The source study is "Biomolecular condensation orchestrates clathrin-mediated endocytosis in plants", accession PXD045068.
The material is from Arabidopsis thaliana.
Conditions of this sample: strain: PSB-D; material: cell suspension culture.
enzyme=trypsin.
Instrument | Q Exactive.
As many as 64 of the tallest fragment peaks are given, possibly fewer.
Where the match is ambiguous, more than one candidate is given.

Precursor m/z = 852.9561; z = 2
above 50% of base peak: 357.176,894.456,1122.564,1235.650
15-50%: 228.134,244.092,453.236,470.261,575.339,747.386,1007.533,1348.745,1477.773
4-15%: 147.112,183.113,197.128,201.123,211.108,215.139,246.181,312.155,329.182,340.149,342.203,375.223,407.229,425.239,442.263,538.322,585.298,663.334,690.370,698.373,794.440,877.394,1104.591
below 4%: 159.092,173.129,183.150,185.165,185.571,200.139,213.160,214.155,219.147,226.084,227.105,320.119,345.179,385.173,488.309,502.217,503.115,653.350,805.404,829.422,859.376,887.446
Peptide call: LNEILDLFGDSLEVK
Match confidence: 99%
Mods: none
Chemical formula: C77H125N17O26
Theoretical neutral mass: 1703.8982 Da
Precursor error: -0.3 ppm
Backbone bonds with an ion: 13 of 14
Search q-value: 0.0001
Precursor neutral mass: 1703.898 Da
Order not shown by the fragments: L1-N2
Fragment matches:
357.18 → b3
1235.65 → y11
1122.56 → y10
894.46 → y8
228.13 → b2
747.39 → y7
1348.75 → y12
1007.53 → y9
470.26 → b4
575.34 → y5
1477.77 → y13
244.09 → internal NE
453.24 → b4-NH3
340.15 → b3-NH3
442.26 → a4
211.11 → b2-NH3
342.20 → internal ILD
246.18 → y2
329.18 → a3
183.11 → internal SL-H2O
690.37 → y6
698.37 → b6
201.12 → internal SL
147.11 → y1
375.22 → y3
200.14 → a2
488.31 → y4
226.08 → internal NE-H2O
173.13 → internal SL-CO